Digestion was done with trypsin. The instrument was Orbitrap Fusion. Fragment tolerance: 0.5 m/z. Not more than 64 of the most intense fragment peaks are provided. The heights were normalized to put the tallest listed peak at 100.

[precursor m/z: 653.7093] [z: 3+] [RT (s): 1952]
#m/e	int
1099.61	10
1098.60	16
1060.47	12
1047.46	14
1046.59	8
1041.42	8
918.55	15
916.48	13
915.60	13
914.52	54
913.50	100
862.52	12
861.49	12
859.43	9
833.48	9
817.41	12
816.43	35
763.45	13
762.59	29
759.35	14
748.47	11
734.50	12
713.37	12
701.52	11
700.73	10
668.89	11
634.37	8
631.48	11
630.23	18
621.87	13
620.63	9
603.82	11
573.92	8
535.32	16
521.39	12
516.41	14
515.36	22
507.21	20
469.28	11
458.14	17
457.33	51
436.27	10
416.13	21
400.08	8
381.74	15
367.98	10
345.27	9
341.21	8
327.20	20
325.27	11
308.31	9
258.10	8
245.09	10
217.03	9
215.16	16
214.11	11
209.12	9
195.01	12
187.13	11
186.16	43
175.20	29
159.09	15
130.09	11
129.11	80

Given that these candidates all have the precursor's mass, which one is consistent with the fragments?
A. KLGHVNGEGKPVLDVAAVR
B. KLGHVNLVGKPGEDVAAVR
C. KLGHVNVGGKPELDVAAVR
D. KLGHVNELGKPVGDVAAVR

The answer is B, KLGHVNLVGKPGEDVAAVR.

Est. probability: 99%
Labelled peaks:
* 913.50 = y_9+
* 914.52 = y_9+ 13C
* 457.33 = y_9++
* 816.43 = y_8+
* 175.20 = y_1+
* 762.59 = y_15++ or b_7+
* 515.36 = y_5+
* 416.13 = y_4+
* 327.20 = y_3-H2O+
* 630.23 = y_6+
* 1098.60 = y_11+
* 535.32 = b_5+
* 918.55 = b_9+
* 381.74 = b_7++
* 759.35 = y_7+
* 734.50 = a_7+
* 861.49 = b_8+
* 521.39 = y_10++
* 817.41 = y_8+ 13C
* 713.37 = y_14++
* 214.11 = a_2+
* 325.27 = b_6++
* 436.27 = b_4+
* 1099.61 = y_11+ 13C
* 345.27 = y_3+
* 859.43 = y_17++
* 1046.59 = b_10+